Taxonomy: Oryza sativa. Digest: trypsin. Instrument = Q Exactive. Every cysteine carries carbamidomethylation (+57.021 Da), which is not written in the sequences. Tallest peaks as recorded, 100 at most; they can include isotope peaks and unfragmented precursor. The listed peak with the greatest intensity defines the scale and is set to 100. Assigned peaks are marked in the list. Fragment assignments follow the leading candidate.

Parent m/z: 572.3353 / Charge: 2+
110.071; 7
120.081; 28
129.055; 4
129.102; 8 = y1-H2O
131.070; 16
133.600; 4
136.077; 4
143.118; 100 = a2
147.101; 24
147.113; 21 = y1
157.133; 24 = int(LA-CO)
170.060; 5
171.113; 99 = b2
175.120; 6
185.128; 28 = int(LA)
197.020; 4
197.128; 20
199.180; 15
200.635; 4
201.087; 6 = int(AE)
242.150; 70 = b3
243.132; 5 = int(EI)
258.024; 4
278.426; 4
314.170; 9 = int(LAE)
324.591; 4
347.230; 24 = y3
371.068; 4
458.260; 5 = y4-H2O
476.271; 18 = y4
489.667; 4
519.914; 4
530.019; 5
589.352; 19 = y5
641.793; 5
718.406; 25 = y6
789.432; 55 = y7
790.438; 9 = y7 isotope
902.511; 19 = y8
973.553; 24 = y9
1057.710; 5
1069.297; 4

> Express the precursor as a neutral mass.
1142.656 Da, the result of (m/z minus 1.00728) times 2.

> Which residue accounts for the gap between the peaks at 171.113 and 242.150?
The distance between the peaks is 71.037, which fits the residue mass of alanine (A), 71.037.

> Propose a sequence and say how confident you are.
GLALAEIESLK - secure, 99%

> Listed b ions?
b2 and b3.

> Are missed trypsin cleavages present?
The peptide contains none.